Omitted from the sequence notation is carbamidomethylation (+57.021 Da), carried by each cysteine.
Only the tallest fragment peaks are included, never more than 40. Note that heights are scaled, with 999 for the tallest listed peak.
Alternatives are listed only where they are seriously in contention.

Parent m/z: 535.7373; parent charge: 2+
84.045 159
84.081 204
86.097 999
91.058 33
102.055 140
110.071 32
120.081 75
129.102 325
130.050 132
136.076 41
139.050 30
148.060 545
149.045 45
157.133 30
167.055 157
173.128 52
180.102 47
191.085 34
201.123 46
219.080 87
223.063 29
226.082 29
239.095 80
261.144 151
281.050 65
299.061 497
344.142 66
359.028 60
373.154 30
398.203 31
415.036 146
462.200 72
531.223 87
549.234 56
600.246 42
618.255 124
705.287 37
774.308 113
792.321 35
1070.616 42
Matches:
1. M(+15.99)ATAASSSSLE | 99%
Modified residues: oxidation on M1
Calculated mass: 1069.4598 Da
Mass error: +0.3 ppm
Cleavages seen: 5 of 10
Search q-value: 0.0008
Observed mass: 1069.460 Da
Assigned peaks:
84.045 159 E-H2O immonium
84.081 204 ?
86.097 999 L/I immonium
91.058 33 ?
102.055 140 E immonium
110.071 32 ?
120.081 75 ?
129.102 325 ?
130.050 132 y1-H2O+
136.076 41 ?
139.050 30 ?
148.060 545 y1+
149.045 45 ?
157.133 30 ?
167.055 157 ?
173.128 52 int(SL-CO)
180.102 47 ?
191.085 34 a2+
201.123 46 int(SL)
219.080 87 b2+
223.063 29 ?
226.082 29 ?
239.095 80 ?
261.144 151 y2+
281.050 65 ?
299.061 497 ?
344.142 66 ?
359.028 60 ?
373.154 30 b4-H2O+
398.203 31 b5-CH4SO+
415.036 146 ?
462.200 72 b5+
531.223 87 b6-H2O+
549.234 56 b6+
600.246 42 ?
618.255 124 b7-H2O+
705.287 37 b8-H2O+
774.308 113 ?
792.321 35 b9-H2O+
1070.616 42 ?

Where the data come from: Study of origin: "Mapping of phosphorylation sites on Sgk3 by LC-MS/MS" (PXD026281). Species of origin: Homo sapiens. Recorded for this sample: strain: HEK 293T cells (expression host); material: purified recombinant Sgk3 protein; extract: GluC digest. The sample was digested using Glu-C. The instrument used was Q Exactive. Multiply charged fragments may be listed at their singly charged m/z, since the data were charge-deconvoluted.